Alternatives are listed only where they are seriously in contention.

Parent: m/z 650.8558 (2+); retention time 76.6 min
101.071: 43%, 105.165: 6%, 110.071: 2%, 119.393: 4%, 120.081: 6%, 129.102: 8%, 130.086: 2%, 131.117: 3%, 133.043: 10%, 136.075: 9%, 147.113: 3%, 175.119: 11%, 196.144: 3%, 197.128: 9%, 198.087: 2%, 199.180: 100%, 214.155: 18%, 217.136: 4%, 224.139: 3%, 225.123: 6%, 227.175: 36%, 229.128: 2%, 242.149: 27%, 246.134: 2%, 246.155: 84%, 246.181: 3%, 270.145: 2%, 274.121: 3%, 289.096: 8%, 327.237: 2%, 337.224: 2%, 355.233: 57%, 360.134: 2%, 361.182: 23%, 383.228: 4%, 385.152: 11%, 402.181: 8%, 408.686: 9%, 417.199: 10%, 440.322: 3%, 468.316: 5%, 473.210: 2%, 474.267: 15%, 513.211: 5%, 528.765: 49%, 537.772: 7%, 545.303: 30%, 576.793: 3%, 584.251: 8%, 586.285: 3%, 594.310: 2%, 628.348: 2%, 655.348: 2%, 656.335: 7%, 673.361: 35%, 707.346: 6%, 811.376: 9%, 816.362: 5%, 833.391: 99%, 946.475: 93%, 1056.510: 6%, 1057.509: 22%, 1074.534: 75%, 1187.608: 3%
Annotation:
175.119: y1
246.155: y2
361.182: y3
474.267: y4
545.303: y5
673.361: y6
833.391: y7
417.199: y7 2+
946.475: y8
1074.534: y9
537.772: y9 2+
1187.608: y10
594.310: y10 2+
227.175: b2
355.233: b3
468.316: b4
628.348: b5
229.128: y2-NH3
655.348: y6-H2O
656.335: y6-NH3
816.362: y7-NH3
408.686: y7-NH3 2+
1057.509: y9-NH3
528.765: y9-H2O 2+
337.224: b3-H2O
199.180: a2
327.237: a3
440.322: a4
214.155: internal IQ-CO
242.149: internal IQ
274.121: internal LC(+57.02)
289.096: internal C(+57.02)Q
360.134: internal C(+57.02)QA
402.181: internal QLC(+57.02)
101.071: imm(Q)
133.043: imm(C(cam))
Best match: LIQLC(+57.02)QALDAR
Conf.: 99%
Formula: C55H97N17O17S | Precursor error: +0.1 ppm | Matched intensity: 87% | Cleavages seen: 10 of 10 | Observed mass: 1299.697 Da

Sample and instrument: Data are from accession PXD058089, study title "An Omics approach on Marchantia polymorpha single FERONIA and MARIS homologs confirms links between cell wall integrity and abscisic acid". Source organism: Marchantia polymorpha. The sample: run type: fraction series; material: thallus with rhizoids; pooled conditions: Tak-1, Tak-2, Mpfer-1, Mpmri-1; extract: strong cation exchange fractionation; fraction: SCX fraction 8. Protein digestion was performed with trypsin. Measured on Q Exactive Plus (HCD).